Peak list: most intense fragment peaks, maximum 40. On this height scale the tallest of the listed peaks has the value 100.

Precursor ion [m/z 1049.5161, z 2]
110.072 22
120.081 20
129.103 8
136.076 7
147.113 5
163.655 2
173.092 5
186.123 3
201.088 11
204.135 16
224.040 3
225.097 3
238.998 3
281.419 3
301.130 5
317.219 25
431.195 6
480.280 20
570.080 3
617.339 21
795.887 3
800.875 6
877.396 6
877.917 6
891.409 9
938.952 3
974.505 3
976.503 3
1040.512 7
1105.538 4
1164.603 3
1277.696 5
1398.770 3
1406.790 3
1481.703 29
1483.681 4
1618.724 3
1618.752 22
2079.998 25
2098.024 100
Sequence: EAFTEDQIYRIDHYLGK
Est. probability: 99%
Formula: C95H140N24O30; Share of listed intensity explained: 82%; Cleavages seen: 8 of 16; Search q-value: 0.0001; From protein: Glucose-6-phosphate 1-dehydrogenase (zwf, P54547); Location: 167-183; Protein's organism: Bacillus subtilis; Measured neutral mass: 2097.018 Da; Order not shown by the fragments: E1-A2, F3-Q7, Y9-D12
Annotated peaks:
  2098.024 precursor
  1481.703 b12
  317.219 y3
  1618.752 b13
  110.072 imm. H
  617.339 y5
  480.280 y4
  120.081 imm. F
  204.135 y2
  201.088 b2
  891.409 b14(2+)
  129.103 y1-H2O
  136.076 imm. Y
  1040.512 precursor-H2O(2+)
  431.195 b4-H2O
  800.875 b13-H2O(2+)
  301.130 int HY
  1277.696 y10
  147.113 y1
  173.092 a2
  938.952 b15-H2O(2+)
  1164.603 y9
  186.123 y2-H2O

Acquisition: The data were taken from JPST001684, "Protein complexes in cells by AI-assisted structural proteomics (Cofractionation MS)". Sample species: Bacillus subtilis subsp. subtilis str. 168. The sample: strain: 168. Protein digestion was performed with trypsin. Instrument = Q Exactive.